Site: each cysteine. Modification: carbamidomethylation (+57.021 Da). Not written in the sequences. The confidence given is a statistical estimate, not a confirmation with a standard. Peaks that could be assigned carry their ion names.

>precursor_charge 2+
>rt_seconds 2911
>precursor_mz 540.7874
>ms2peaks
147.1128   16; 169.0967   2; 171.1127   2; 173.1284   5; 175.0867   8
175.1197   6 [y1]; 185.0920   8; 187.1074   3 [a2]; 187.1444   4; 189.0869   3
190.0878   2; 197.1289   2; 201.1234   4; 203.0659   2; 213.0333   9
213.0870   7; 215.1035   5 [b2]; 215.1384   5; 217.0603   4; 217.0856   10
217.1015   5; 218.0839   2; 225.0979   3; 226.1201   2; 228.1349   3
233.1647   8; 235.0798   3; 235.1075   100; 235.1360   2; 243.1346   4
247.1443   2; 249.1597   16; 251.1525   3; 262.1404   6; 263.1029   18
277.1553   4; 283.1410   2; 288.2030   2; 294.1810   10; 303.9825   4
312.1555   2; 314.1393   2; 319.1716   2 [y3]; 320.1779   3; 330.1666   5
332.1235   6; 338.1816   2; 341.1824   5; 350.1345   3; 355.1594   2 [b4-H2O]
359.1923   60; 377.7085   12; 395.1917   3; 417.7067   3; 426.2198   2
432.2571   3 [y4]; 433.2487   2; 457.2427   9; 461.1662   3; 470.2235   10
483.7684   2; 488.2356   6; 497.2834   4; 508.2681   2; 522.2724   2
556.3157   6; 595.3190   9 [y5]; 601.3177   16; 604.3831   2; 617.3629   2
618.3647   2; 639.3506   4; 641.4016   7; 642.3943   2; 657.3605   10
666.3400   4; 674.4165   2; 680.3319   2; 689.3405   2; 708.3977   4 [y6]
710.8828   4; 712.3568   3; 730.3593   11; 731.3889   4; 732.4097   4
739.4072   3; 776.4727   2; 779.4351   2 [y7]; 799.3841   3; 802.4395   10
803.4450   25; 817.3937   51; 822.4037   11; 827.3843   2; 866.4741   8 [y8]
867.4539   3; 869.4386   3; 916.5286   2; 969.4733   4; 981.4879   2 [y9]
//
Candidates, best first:
1) VDSALYLGSR, probability 90%
PTMs: none
Elemental formula: C47H77N13O16
Share of listed intensity explained: 7%
Cleavages seen: 8 of 9
Neutral mass: 1079.560 Da
Another precursor seems to contribute: DFSELEPDK, 2+, precursor 540.25. Ions: y1 at 147.1128, y2 at 262.1404, b2 at 263.1029, b3 at 350.1345, y3 at 359.1923, y4 at 488.2356, y5 at 601.3177, y6 at 730.3593, y7 at 817.3937

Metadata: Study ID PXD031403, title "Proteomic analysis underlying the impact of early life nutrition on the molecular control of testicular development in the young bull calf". Sample origin: Bos taurus. Recorded for this sample: material: testes parenchyma. The proteins underwent trypsin digestion. Fragmentation was carried out by HCD, with Q Exactive as the instrument.